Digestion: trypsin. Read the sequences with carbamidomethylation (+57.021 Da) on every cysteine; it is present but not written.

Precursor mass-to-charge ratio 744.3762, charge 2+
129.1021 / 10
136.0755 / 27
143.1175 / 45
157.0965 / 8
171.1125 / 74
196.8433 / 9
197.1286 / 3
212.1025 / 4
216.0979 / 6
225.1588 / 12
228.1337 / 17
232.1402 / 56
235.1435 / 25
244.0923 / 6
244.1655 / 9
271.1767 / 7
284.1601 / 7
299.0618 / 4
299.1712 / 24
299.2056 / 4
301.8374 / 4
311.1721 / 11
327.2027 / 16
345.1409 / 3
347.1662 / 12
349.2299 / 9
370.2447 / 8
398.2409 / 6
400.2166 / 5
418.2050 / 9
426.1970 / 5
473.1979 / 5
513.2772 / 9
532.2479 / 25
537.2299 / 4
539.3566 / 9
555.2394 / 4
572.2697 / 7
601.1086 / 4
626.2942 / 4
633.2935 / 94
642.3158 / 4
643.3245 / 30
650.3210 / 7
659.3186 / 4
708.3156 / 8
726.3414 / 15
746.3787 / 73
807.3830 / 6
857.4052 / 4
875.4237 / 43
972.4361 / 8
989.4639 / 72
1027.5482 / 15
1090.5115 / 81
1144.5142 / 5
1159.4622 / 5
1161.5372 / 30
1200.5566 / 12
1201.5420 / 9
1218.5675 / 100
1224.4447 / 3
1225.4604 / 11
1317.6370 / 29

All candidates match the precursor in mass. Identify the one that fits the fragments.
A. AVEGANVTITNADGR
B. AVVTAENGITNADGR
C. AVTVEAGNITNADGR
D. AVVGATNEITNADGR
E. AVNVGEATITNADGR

D - AVVGATNEITNADGR.

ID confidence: 0.99
Interpreted peaks: 1218.5675 -> y(12), 633.2935 -> y(6), 1090.5115 -> y(10), 171.1125 -> b(2), 746.3787 -> y(7), 989.4639 -> y(9), 232.1402 -> y(2), 143.1175 -> a(2), 875.4237 -> y(8), 1161.5372 -> y(11), 1317.6370 -> y(13), 532.2479 -> y(5), 228.1337 -> internal VGA, 327.2027 -> b(4), 347.1662 -> y(3), 1200.5566 -> y(12)-H2O, 129.1021 -> internal VG-CO, 1201.5420 -> y(12)-NH3, 418.2050 -> y(4), 157.0965 -> internal VG, 972.4361 -> y(9)-NH3, 370.2447 -> a(5), 650.3210 -> y(13)-H2O^2, 572.2697 -> y(11)-H2O^2, 244.0923 -> internal NE, 216.0979 -> internal TN, 398.2409 -> b(5), 400.2166 -> internal ITNA, 1144.5142 -> y(11)-NH3, 659.3186 -> y(13)^2, 857.4052 -> y(8)-H2O, 299.2056 -> a(4), 345.1409 -> internal TNE